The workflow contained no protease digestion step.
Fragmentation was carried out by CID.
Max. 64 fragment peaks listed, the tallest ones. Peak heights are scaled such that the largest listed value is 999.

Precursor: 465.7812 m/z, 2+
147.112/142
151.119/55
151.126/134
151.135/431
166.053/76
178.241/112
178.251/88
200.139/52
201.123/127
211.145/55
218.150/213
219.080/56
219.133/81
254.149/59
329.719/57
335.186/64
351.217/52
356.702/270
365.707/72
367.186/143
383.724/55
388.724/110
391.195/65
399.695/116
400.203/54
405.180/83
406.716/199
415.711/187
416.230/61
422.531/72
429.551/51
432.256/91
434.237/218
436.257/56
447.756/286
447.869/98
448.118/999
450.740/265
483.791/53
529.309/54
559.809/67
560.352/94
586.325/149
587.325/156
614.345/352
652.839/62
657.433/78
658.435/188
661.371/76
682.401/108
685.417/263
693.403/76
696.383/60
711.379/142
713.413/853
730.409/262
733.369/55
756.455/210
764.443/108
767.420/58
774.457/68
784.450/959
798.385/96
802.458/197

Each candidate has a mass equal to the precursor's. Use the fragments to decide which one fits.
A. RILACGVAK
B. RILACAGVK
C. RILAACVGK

A
The b and y ions that match come to 7 for A, 4 for B and 4 for C.

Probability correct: 99%
Peak annotations: y1 147.112, y2-H2O 200.139, y2-NH3 201.123, y2 218.150, b8-H2O²⁺ 383.724, b6 614.345, y7 661.371, a7 685.417, b7-NH3 696.383, b7 713.413, a8 756.455, b8-NH3 767.420, y8 774.457, b8 784.450